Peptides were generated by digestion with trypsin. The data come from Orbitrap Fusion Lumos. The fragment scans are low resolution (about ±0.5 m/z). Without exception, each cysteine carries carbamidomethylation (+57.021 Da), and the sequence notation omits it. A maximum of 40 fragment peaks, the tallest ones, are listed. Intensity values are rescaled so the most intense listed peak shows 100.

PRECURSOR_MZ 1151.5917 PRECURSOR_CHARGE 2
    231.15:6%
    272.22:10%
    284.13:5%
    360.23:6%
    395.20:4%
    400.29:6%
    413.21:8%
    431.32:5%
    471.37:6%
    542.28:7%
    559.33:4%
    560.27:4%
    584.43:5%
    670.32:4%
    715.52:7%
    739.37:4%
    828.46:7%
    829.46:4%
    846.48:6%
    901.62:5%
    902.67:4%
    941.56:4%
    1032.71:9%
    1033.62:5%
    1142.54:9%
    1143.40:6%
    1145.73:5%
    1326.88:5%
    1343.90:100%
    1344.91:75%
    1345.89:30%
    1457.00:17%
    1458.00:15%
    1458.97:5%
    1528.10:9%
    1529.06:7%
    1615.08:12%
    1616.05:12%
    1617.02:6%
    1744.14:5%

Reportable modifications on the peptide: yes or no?
No, none.

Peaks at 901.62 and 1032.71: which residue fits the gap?
The difference is 131.09, which corresponds to methionine (M), residue mass 131.04.

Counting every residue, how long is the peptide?
Length: 21 residues.

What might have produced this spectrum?
EATEEQSALPTLMSVMLAKPR
Est. probability: 99%

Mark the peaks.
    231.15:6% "n/a"
    272.22:10% "y2"
    284.13:5% "b3-H2O"
    360.23:6% "n/a"
    395.20:4% "n/a"
    400.29:6% "y3"
    413.21:8% "b4-H2O"
    431.32:5% "b4"
    471.37:6% "y4"
    542.28:7% "b5-H2O"
    559.33:4% "n/a"
    560.27:4% "b5"
    584.43:5% "y5"
    670.32:4% "b6-H2O"
    715.52:7% "y6"
    739.37:4% "n/a"
    828.46:7% "b8-H2O"
    829.46:4% "n/a"
    846.48:6% "b8"
    901.62:5% "y8"
    902.67:4% "n/a"
    941.56:4% "b9-H2O"
    1032.71:9% "y9"
    1033.62:5% "y9 isotope"
    1142.54:9% "precursor-H2O²⁺"
    1143.40:6% "n/a"
    1145.73:5% "y10"
    1326.88:5% "y12-NH3"
    1343.90:100% "y12"
    1344.91:75% "y12 isotope"
    1345.89:30% "n/a"
    1457.00:17% "y13"
    1458.00:15% "y13 isotope"
    1458.97:5% "n/a"
    1528.10:9% "y14"
    1529.06:7% "y14 isotope"
    1615.08:12% "y15"
    1616.05:12% "y15 isotope"
    1617.02:6% "n/a"
    1744.14:5% "n/a"